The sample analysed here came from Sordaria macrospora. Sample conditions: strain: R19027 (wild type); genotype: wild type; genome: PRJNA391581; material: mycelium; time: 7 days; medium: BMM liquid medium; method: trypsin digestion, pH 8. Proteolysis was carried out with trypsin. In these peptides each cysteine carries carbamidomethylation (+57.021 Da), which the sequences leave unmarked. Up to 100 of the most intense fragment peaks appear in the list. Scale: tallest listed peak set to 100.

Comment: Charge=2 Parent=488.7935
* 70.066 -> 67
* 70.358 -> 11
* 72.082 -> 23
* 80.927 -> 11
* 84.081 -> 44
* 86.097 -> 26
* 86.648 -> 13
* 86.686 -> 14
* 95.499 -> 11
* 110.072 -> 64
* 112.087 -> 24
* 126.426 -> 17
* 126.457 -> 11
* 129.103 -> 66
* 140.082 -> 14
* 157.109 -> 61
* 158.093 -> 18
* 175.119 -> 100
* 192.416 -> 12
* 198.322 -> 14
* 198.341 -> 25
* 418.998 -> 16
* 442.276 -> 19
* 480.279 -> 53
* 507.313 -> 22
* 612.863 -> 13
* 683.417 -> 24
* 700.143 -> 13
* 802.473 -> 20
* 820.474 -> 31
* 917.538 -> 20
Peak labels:
175.119 y1 +R
442.276 y4 +PGL
683.417 y6 +QI
820.474 y7 +H
802.473 b7
157.109 y1-H2O
158.093 y1-NH3
480.279 prec-NH3(2+)
70.066 imm. P
86.097 imm. L/I
110.072 imm. H
112.087 imm. R-NH3
Plausible peptides: {"RHQIPGLR": "confident"}
PTMs: none
Formula: C42H73N17O10
Mass error: -0.2 ppm
Share of listed intensity explained: 58%
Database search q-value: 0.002
From protein: Uncharacterized protein (SMACR_03665, A0A8S8ZZV3)
Residues: 129-136
Precursor neutral mass: 975.572 Da